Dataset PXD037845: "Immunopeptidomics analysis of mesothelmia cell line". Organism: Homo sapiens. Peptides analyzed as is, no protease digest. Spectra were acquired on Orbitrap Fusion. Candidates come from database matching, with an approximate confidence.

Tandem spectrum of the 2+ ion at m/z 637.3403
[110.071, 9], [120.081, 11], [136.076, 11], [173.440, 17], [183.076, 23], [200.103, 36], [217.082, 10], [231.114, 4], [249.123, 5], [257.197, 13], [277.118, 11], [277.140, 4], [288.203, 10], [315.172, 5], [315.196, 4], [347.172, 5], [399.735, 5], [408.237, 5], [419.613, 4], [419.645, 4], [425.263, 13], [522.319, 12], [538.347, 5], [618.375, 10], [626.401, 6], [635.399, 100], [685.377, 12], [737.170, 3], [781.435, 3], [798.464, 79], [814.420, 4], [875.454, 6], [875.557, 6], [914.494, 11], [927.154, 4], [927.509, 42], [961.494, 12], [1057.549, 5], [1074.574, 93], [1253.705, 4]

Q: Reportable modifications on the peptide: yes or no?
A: No modification to report.

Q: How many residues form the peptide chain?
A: A total of 10 residues.

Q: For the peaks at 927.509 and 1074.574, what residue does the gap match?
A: Taking the difference yields 147.065, in agreement with phenylalanine (F), residue mass 147.068.

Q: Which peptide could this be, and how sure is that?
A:
* AQFEYPIHRL - near certain, 99%

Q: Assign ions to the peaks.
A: y2 = 288.20, y3 = 425.26, y4 = 538.35, y5 = 635.40, y6 = 798.46, y6++ = 399.74, y7 = 927.51, y8 = 1074.57, b2 = 200.10, b3 = 347.17, y3-NH3 = 408.24, y5-NH3 = 618.38, y6-NH3 = 781.44, y8-NH3 = 1057.55, b2-NH3 = 183.08, internal FE-CO = 249.12, internal FE = 277.12, imm(H) = 110.07, imm(F) = 120.08, imm(Y) = 136.08

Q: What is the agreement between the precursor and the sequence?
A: Expected m/z 637.3380; deviation +3.6 ppm.

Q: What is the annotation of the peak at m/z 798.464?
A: You are looking at y6 at m/z 798.464, which corresponds to the last 6 residues (YPIHRL), charge 1+.